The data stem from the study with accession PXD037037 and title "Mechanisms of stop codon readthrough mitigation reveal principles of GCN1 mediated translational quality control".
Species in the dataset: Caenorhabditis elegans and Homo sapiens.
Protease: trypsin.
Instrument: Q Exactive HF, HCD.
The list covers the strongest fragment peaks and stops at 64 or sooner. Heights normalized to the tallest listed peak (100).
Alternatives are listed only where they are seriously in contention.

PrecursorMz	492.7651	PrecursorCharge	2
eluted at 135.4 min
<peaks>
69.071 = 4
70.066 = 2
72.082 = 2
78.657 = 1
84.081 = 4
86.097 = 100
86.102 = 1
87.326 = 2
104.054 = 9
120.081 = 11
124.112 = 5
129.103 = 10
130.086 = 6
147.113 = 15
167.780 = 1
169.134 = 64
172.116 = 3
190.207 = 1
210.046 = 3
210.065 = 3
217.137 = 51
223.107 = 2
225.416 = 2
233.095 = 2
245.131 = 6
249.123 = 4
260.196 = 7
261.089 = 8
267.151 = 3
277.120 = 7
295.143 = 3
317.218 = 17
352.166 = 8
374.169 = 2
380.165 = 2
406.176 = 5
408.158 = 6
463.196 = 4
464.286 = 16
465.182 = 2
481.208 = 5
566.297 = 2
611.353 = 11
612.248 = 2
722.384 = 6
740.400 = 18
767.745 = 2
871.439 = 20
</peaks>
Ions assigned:
- 84.081: immonium K-NH3
- 86.097: immonium L/I
- 104.054: immonium M
- 120.081: immonium F
- 129.103: y1-H2O
- 130.086: y1-NH3
- 147.113: y1
- 217.137: a2
- 233.095: int(ME-CO)
- 245.131: b2
- 249.123: int(EF-CO)
- 260.196: y2
- 261.089: int(ME)
- 267.151: int(FF-CO)
- 277.120: int(EF)
- 295.143: int(FF)
- 317.218: y3
- 352.166: int(FFG)
- 374.169: b3
- 408.158: int(MEF)
- 464.286: y4
- 481.208: int(EFFG)
- 611.353: y5
- 722.384: y6-H2O
- 740.400: y6
- 871.439: y7
What it could be: {"IMEFFGLK": 0.99}
PTMs: none | Elemental formula: C48H73N9O11S | Error: +0.6 ppm | Intensity explained: 76% | Bonds covered: 7 of 7 | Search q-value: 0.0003 | From protein: Protein disulfide-isomerase 2 (pdi-2, Q17770) | Position in protein: 297-304 | Species: Caenorhabditis elegans | Neutral mass: 983.516 Da | Residues whose order the peaks leave open: none